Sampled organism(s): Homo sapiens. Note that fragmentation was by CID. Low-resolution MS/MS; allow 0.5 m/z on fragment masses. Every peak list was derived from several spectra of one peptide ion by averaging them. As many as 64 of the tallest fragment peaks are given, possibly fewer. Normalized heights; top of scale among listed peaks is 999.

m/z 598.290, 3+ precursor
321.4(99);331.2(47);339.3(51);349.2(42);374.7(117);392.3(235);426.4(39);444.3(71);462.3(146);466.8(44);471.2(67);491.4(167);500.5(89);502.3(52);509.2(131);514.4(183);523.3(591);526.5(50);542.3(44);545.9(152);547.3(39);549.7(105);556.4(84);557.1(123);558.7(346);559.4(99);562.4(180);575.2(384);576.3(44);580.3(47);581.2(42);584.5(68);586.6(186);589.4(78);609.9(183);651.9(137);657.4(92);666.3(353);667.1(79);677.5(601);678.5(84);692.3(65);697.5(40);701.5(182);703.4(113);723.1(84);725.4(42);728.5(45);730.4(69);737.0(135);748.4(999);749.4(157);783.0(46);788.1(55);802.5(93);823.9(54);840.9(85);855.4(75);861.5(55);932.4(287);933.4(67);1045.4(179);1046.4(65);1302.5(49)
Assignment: SCSALLQDNIADAVACAK, secure, 99%
PTMs: none | Monoisotopic mass: 1791.8495 Da | Intensity explained: 78% | Species: Homo sapiens | Residues the ladder does not order: S1-A4, D8-N9, C16-A17
Fragment annotation: [(321.4, "y3"), (331.2, "b4-H2O"), (339.3, "y7++"), (349.2, "b4"), (374.7, "y8++"), (392.3, "y4"), (444.3, "b5-H2O"), (462.3, "b5"), (466.8, "b9++"), (491.4, "y5"), (514.4, "b10-H2O++"), (523.3, "b10++"), (545.9, "y11++"), (558.7, "b11++"), (562.4, "y6"), (575.2, "b6"), (576.3, "b6 iso1"), (609.9, "y12++"), (651.9, "b13++"), (657.4, "y13-H2O++"), (666.3, "y13++"), (677.5, "y7"), (678.5, "y7 iso1"), (701.5, "b14++"), (703.4, "b7"), (723.1, "y14++"), (730.4, "y8-H2O"), (737.0, "b15++"), (748.4, "y8"), (749.4, "y8 iso1"), (823.9, "b17++"), (861.5, "y9"), (932.4, "b9"), (933.4, "b9 iso1"), (1045.4, "b10"), (1046.4, "b10 iso1"), (1302.5, "b13")]